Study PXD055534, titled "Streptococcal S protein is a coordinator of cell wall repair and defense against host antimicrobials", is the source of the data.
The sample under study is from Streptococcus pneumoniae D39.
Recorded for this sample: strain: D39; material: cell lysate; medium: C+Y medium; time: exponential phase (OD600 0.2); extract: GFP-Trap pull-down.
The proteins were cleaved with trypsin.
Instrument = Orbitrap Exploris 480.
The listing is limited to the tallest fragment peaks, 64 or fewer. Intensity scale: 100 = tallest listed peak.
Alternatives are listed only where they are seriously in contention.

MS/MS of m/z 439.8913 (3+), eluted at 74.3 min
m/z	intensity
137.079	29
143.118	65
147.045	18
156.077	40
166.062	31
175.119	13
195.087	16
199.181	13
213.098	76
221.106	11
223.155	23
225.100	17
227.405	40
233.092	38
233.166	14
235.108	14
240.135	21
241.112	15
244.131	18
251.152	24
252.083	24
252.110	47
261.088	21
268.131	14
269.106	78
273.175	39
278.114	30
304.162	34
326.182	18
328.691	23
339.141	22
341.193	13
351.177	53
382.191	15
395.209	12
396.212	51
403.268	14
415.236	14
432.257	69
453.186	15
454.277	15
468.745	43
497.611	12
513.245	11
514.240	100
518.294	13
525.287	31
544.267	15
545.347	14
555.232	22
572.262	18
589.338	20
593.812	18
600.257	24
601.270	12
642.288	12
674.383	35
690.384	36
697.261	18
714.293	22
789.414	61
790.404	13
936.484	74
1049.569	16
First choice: MHIFDELKER
Est. probability: 99%
Formula: C58H92N16O17S
Calculated monoisotopic mass: 1316.6547 Da
Precursor error: -2.0 ppm
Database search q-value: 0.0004
Neutral mass: 1316.652 Da
Residues whose order the peaks leave open: none
What each peak is:
269.106 b2
936.484 y7
432.257 y3
789.414 y6
396.212 y9+++
468.745 y7++
273.175 y4++
674.383 y5
304.162 y2
525.287 y8++
328.691 y5-H2O++
593.812 y9++
1049.569 y8
241.112 a2
382.191 b3
545.347 y4
415.236 y3-NH3
175.119 y1
395.209 y6++
513.245 int HIFD